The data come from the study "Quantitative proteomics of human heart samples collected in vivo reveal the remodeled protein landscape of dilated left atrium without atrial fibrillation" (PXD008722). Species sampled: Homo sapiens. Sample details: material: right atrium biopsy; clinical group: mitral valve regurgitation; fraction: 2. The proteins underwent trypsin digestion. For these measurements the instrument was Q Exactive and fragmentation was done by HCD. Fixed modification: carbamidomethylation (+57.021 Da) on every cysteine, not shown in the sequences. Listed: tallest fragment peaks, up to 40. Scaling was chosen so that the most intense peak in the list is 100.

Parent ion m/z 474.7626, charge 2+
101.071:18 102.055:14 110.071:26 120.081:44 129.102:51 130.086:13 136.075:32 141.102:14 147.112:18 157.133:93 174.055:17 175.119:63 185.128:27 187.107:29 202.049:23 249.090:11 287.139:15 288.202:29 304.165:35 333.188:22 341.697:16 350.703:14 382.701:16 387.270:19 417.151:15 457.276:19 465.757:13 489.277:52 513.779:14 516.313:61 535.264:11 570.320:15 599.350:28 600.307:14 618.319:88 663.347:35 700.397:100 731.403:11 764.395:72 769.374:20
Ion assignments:
- 700.40: y6-CH4SO
- 157.13: a2
- 764.40: y6
- 175.12: y1
- 516.31: y4
- 663.35: y5
- 288.20: y2
- 599.35: y5-CH4SO
- 185.13: b2
- 387.27: y3
- 382.70: y6^2
- 350.70: y6-CH4SO^2
- 102.06: imm. E
- 465.76: parent-H2O^2
Leading candidate: ALTM[+15.9949]EVIR
ID confidence: secure
PTMs: oxidation on M4
Chemical formula: C40H73N11O13S
Theoretical neutral mass: 947.5110 Da
Precursor neutral mass: 947.511 Da
Order not fixed by the main ion series: A1-L2